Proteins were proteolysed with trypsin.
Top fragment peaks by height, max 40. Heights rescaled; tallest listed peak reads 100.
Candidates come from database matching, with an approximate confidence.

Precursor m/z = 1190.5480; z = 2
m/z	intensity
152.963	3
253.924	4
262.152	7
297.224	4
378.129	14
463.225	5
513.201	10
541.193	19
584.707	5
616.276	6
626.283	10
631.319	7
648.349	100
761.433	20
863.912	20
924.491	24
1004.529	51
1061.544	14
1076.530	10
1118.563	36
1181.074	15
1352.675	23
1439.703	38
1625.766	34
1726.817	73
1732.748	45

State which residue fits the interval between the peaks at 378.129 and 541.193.
Subtraction gives 163.064, which matches the residue mass of tyrosine (Y) (163.063).

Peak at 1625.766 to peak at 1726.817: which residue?
The two peaks differ by 101.051; this matches threonine (T), residue mass 101.048.

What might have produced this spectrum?
N[Deamidated]DFYITGESYAGHYIPAFASR
Est. probability: 95%
Alternatives: none close

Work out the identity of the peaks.
y2 = 262.152 | b3 = 378.129 | y4-NH3 = 463.225 | a4 = 513.201 | b4 = 541.193 | y6-NH3 = 631.319 | y6 = 648.349 | y7 = 761.433 | y16++ = 863.912 | y8 = 924.491 | y9 = 1061.544 | y10 = 1118.563 | y12 = 1352.675 | y13 = 1439.703 | y15 = 1625.766 | y16 = 1726.817 | b15 = 1732.748